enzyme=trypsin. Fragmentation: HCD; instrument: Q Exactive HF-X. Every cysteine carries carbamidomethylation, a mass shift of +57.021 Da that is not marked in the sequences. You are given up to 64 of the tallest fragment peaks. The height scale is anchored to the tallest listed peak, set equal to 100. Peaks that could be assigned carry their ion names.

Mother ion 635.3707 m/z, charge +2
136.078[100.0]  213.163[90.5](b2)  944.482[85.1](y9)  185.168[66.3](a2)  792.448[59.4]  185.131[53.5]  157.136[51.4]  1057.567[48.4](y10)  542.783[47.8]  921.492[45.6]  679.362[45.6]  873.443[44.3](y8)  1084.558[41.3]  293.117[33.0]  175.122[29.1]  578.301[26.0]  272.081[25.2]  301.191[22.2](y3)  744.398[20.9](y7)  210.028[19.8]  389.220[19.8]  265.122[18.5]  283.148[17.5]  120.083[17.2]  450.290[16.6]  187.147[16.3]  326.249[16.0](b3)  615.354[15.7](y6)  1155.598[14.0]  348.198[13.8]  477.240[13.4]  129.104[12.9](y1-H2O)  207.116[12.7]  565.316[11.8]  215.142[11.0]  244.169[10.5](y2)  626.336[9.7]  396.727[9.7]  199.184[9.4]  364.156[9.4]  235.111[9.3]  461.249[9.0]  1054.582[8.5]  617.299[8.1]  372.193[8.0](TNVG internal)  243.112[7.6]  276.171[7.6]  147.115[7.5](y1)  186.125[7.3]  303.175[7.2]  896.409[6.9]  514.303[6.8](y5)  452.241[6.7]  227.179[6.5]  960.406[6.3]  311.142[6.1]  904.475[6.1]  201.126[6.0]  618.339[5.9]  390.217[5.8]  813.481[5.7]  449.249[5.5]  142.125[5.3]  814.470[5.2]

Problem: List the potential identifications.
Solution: VLIAEETNVGPK (strong)

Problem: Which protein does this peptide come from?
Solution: Ethanolamine acetaldehyde oxydoreductase (eutE, A0A2X0QHS0, Brochothrix thermosphacta), residues 323 to 334 (other genes whose proteins hold it: 1).

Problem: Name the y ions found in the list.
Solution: y1, y2, y3, y5, y6, y7, y8, y9 and y10.

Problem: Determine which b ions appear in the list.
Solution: b2 and b3.